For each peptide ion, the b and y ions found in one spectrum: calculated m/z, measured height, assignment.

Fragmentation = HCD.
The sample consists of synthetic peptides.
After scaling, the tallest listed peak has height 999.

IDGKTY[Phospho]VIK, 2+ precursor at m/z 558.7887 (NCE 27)
147.113 210 y1
229.118 90 b2
260.197 70 y2
286.140 20 b3
359.265 10 y3
414.235 20 b4
416.222 30 y6 2+
429.194 10 b7 2+
444.733 999 y7 2+
502.247 639 y8 2+
515.282 20 b5
602.295 40 y4
703.343 270 y5
758.312 40 b6
831.438 30 y6
857.380 180 b7
888.459 220 y7
970.465 220 b8
1003.486 170 y8

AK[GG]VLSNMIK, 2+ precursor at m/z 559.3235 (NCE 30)
147.113 200 y1
260.197 130 y2
314.182 180 b2
391.237 30 y3
413.251 170 b3
505.280 40 y4
523.805 170 y8 2+
526.335 50 b4
592.312 280 y5
613.367 10 b5
705.396 509 y6
727.410 40 b6
804.465 999 y7
858.450 90 b7
971.534 40 b8

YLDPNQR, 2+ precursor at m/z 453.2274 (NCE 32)
175.119 30 y1
257.640 40 y4 2+
277.155 60 b2
303.178 20 y2
392.182 30 b3
417.220 20 y3
514.273 999 y4
629.300 270 y5
742.384 90 y6

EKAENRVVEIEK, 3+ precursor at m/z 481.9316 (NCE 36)
147.113 889 y1
258.145 759 b2
276.155 370 y2
329.182 60 b3
389.239 230 y3
436.764 20 y7 2+
463.756 120 b8 2+
493.785 310 y8 2+
518.282 140 y4
528.278 70 b9 2+
558.306 240 y9 2+
584.820 120 b10 2+
593.825 999 y10 2+
617.350 120 y5
657.872 40 y11 2+
716.419 50 y6
728.369 70 b6
926.505 70 b8
986.563 20 y8
1055.548 110 b9
1115.605 10 y9
1168.632 40 b10

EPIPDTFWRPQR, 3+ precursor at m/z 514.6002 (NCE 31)
175.119 20 y1
400.230 20 y3
445.243 20 y6 2+
495.767 240 y7 2+
553.281 160 y8 2+
601.807 999 y9 2+
658.349 100 y10 2+

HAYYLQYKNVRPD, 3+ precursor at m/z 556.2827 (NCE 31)
209.103 999 b2
231.098 20 y2
364.706 20 y6 2+
372.167 559 b3
387.199 20 y3
446.238 280 y7 2+
470.222 30 b7 2+
486.267 200 y4
510.267 90 y8 2+
566.809 20 y9 2+
600.310 100 y5
648.341 280 y10 2+
718.875 80 b11 2+
728.405 170 y6
729.872 539 y11 2+
765.391 829 y12 2+
776.373 420 b6
891.468 559 y7